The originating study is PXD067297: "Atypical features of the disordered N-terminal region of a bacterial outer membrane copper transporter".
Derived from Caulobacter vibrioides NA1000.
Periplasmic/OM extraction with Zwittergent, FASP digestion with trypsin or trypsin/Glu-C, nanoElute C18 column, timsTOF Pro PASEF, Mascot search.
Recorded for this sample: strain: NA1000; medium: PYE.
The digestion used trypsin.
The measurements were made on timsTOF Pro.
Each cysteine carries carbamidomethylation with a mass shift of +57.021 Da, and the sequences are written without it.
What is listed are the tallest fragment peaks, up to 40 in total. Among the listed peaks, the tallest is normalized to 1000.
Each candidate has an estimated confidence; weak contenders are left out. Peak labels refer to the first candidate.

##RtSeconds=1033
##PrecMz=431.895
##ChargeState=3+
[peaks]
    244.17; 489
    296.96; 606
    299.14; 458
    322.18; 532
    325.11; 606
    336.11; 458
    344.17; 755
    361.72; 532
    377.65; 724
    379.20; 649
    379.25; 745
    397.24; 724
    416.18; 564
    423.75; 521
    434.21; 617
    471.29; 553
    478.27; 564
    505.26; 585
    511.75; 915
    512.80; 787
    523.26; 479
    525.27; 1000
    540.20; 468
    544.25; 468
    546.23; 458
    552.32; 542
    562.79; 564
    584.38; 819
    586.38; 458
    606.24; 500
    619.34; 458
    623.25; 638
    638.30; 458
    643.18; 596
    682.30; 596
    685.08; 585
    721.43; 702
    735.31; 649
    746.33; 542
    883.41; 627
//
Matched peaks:
m/z 244.17: y_2
m/z 397.24: y_4-NH3
m/z 471.29: y_5
m/z 505.26: y_10++
m/z 584.38: y_6
m/z 721.43: y_7
Interpretation: AVNGCAHLGVAPK (90%)
Monoisotopic mass: 1292.6659 Da
Cleavages seen: 5 of 12
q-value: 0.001
Protein: Rrf2 family protein (CCNA_00131, A0A0H3C5A0)
Location: 85-97